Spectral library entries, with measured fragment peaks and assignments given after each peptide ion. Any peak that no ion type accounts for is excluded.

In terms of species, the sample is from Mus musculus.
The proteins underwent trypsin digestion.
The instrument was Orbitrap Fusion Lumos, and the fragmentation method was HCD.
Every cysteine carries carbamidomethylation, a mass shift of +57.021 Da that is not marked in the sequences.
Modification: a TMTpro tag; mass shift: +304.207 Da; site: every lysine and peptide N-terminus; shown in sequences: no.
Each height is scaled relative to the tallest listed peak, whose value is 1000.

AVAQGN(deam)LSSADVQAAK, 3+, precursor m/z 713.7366
101.071 [62] <Imm-Q> | 175.071 [76] <int. SS> | 187.108 [88] <int. DV-CO> | 200.103 [79] <int. AQ> | 201.124 [130] <int. LS> |
215.103 [46] <int. DV> | 228.135 [70] <int. VQ> | 261.683 [47] <y2++> | 274.104 [132] <int. SAD> | 305.215 [105] <tag ion> |
361.136 [258] <int. SSAD> | 373.172 [45] <int. GN(deam)LS> | 376.252 [289] <b1> | 414.199 [61] <int. QGN(deam)L> | 447.326 [43] <a2> |
451.321 [754] <y1> | 475.321 [587] <b2> | 522.358 [1000] <y2> | 546.358 [628] <b3> | 593.395 [886] <y3> |
646.422 [60] <a4> | 674.417 [694] <b4> | 703.443 [97] <y4-H2O> | 704.427 [256] <y4-NH3> | 721.454 [465] <y4> |
731.438 [383] <b5> | 820.523 [107] <y5> | 829.438 [68] <b6-NH3> | 846.466 [675] <b6> | 931.555 [63] <a7> |
935.550 [109] <y6> | 942.518 [71] <b7-NH3> | 959.550 [610] <b7> | 1046.581 [156] <b8> | 1133.612 [43] <b9> |
1180.649 [59] <y9> | 1319.680 [225] <b11> | 1418.745 [43] <b12>
Conf.: high, 99%

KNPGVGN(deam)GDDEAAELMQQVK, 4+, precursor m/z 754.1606
101.071 [40] <Imm-Q> | 102.055 [79] <Imm-E> | 104.053 [71] <Imm-M> | 201.087 [115] <int. EA> | 245.077 [47] <int. DE> |
257.125 [72] <int. QQ> | 260.107 [86] <int. MQ> | 305.215 [49] <tag ion> | 369.261 [38] <b1++> | 388.165 [47] <int. MQQ> |
426.284 [243] <b2++> | 451.320 [1000] <y1> | 503.321 [98] <b4++> | 550.389 [619] <y2> | 552.855 [541] <b5++> |
581.366 [166] <b6++> | 638.880 [332] <b7++> | 660.439 [38] <y3-H2O> | 661.422 [131] <y3-NH3> | 667.391 [89] <b8++> |
678.448 [255] <y3> | 724.904 [219] <b9++> | 737.517 [66] <b1> | 782.417 [415] <b10++> | 788.497 [34] <y4-H2O> |
789.481 [167] <y4-NH3> | 806.506 [155] <y4> | 846.939 [677] <b11++> | 851.562 [151] <b2> | 873.453 [51] <b12-H2O++> |
882.458 [637] <b12++> | 917.976 [434] <b13++> | 937.548 [95] <y5> | 973.491 [41] <b14-H2O++> | 982.497 [835] <b14++> |
1039.040 [155] <b15++> | 1104.703 [56] <b5>
Conf.: high, 99%